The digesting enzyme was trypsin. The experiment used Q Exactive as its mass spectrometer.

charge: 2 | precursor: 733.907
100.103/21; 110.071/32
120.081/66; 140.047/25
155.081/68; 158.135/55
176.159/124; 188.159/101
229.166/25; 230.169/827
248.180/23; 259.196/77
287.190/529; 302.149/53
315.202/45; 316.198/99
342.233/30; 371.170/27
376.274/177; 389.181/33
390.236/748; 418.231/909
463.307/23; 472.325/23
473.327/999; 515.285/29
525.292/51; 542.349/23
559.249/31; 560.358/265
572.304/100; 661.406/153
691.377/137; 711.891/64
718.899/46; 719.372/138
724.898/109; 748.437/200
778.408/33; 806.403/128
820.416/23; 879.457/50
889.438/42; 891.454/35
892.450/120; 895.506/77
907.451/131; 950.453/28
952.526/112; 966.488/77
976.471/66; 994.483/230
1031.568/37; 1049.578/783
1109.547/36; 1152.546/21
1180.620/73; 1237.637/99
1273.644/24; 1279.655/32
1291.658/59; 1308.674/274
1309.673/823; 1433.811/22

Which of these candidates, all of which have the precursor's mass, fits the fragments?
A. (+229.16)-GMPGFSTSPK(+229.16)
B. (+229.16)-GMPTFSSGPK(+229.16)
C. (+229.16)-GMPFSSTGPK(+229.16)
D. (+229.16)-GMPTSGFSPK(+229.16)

Answer: A
Matched b and y ion counts: 18 for A, 10 for B, 10 for C and 12 for D.

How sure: 99%
Labelled peaks: y2+ (473.327), b2+ (418.231), intact tag (230.169), y8+ (1049.578), a2+ (390.236), b1+ (287.190), y3+ (560.358), b8+ (994.483), y5+ (748.437), y1+ (376.274), y4+ (661.406), b5+ (719.372), a5+ (691.377), b7+ (907.451), b6+ (806.403), y7+ (952.526), parent-H2O++ (724.898), b4+ (572.304), y6+ (895.506), a1+ (259.196), a8+ (966.488), y9+ (1180.620), PG internal (155.081), b8-H2O+ (976.471), imm(F) (120.081), PGF internal (302.149), y8++ (525.292), a7+ (879.457), b7-H2O+ (889.438), y8-H2O+ (1031.568), a6+ (778.408), PGFS internal (389.181), b3+ (515.285), y3-H2O+ (542.349)